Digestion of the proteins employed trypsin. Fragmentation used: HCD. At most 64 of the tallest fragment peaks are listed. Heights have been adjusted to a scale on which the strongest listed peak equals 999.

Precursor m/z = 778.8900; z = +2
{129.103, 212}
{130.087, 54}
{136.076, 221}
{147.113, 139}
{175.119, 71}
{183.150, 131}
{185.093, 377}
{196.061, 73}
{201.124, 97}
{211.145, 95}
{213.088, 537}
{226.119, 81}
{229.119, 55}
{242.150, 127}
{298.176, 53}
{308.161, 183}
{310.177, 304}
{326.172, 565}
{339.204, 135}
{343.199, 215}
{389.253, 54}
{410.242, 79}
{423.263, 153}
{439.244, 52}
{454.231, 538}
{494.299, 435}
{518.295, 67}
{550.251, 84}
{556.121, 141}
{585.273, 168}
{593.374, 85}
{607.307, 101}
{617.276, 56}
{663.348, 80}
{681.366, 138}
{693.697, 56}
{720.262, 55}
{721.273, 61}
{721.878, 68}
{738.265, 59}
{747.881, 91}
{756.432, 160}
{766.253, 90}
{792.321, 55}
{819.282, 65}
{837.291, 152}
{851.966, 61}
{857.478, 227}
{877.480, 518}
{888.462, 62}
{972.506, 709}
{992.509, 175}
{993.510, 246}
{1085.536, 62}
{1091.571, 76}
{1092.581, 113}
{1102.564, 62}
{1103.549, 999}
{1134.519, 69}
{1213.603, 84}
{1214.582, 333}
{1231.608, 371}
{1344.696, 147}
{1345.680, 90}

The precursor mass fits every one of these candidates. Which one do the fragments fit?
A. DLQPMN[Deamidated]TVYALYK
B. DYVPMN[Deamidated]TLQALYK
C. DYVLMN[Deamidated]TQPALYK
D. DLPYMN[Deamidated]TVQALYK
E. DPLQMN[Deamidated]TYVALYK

DPLQMN[Deamidated]TYVALYK (E). The number of matched b and y ions is 12 for A, 6 for B, 5 for C, 8 for D and 16 for E.

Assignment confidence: 0.99
What each peak is: [(129.103, "y1-18"), (130.087, "y1-17"), (136.076, "imm Y"), (147.113, "y1"), (183.150, "int PL-28"), (185.093, "a2"), (211.145, "int PL"), (213.088, "b2"), (242.150, "int LQ"), (298.176, "a3"), (308.161, "b3-18"), (310.177, "y2"), (326.172, "b3"), (339.204, "int PLQ"), (423.263, "y3"), (454.231, "b4"), (494.299, "y4"), (585.273, "b5"), (593.374, "y5"), (607.307, "y10-18(2+)"), (756.432, "y6"), (857.478, "y7"), (972.506, "y8"), (1085.536, "y9-18"), (1103.549, "y9"), (1134.519, "b10"), (1213.603, "y10-18"), (1214.582, "y10-17"), (1231.608, "y10"), (1344.696, "y11")]